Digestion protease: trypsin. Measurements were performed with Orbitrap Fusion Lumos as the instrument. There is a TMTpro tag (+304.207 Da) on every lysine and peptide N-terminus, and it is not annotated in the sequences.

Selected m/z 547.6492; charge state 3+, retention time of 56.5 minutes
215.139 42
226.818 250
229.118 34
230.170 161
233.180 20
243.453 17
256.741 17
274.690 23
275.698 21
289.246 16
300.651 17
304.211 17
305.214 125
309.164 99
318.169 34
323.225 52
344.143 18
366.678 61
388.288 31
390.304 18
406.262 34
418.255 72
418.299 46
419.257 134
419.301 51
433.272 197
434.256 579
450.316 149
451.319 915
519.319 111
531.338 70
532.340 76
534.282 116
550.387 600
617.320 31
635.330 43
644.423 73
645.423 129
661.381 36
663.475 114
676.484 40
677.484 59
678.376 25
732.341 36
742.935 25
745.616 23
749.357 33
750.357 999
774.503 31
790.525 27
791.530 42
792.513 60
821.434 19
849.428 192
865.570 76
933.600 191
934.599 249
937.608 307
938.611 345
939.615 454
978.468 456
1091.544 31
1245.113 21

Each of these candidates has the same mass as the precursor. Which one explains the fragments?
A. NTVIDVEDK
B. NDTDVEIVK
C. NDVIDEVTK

NDTDVEIVK, labeled B.

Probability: 0.99
Matched peaks: 229.118 (VE internal), 275.698 (y2++), 305.214 (tag ion), 344.143 (DVE internal), 419.257 (b1+), 451.319 (y1+), 534.282 (b2+), 550.387 (y2+), 617.320 (b3-H2O+), 635.330 (b3+), 663.475 (y3+), 732.341 (b4-H2O+), 750.357 (b4+), 774.503 (y4-H2O+), 792.513 (y4+), 821.434 (a5+), 849.428 (b5+), 978.468 (b6+), 1091.544 (b7+)